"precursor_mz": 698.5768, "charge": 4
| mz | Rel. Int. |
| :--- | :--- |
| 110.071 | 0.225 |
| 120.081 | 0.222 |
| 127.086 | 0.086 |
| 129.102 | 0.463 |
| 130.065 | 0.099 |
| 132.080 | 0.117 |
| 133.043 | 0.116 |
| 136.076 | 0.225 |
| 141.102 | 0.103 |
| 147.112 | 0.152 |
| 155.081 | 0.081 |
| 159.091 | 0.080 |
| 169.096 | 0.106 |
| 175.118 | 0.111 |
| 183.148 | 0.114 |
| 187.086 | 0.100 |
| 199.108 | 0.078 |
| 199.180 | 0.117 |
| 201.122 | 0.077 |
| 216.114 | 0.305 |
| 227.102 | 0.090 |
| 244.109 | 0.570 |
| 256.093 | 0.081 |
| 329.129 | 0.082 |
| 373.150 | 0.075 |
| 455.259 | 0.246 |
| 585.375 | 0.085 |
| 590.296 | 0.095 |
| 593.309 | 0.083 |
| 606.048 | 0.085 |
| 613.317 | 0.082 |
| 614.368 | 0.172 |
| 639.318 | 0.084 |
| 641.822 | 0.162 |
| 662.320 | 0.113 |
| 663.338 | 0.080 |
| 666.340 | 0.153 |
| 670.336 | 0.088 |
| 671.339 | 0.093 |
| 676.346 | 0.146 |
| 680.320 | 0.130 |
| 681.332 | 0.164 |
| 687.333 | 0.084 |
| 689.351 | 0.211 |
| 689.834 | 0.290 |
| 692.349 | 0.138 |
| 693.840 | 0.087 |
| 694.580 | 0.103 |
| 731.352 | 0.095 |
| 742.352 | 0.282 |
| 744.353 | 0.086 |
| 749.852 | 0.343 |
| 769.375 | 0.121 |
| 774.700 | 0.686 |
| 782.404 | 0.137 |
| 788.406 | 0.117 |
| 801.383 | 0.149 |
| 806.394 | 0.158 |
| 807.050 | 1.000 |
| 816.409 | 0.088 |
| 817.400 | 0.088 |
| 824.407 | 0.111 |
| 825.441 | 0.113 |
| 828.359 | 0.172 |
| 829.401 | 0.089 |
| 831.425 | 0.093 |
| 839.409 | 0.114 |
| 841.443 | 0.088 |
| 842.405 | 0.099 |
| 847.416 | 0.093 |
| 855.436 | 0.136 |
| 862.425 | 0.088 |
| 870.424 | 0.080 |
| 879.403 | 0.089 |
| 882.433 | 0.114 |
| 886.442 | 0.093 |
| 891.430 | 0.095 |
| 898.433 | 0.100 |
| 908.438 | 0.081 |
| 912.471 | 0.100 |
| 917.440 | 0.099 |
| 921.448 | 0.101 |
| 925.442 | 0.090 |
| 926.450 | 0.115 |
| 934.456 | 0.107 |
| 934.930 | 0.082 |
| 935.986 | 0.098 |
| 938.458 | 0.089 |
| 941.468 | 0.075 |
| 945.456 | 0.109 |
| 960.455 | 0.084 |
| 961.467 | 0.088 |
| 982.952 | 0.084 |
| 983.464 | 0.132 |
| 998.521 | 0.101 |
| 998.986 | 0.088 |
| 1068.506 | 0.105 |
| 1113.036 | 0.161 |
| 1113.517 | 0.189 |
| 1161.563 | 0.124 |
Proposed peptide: GWEPPPGLDC(+57.02)AISEGHKSEGTMPPNK
Chance of being right: 90%
Mods: carbamidomethylation on C10 | Precursor mass error: +1.4 ppm | Share of listed intensity explained: 38% | Neutral mass: 2790.278 Da
Peak assignments: y1 +K 147.112, y4 +PPN 455.259, y9 960.455, y12^2+ +GHK 641.822, y14^2+ +SE 749.852, y15^2+ +I 806.394, y21^2+ 1113.036, y21^3+ 742.352, y22^2+ +P 1161.563, y22^3+ 774.700, y23^3+ +P 807.050, b2 +GW 244.109, b3 +E 373.150, y1-H2O 129.102, b8-H2O 816.409, a2 216.114, imm(H) 110.071, imm(C(cam)) 133.043, imm(W) 159.091, y9 M+1 961.467

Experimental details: Peptides were fragmented with HCD. The peptides are synthetic standards.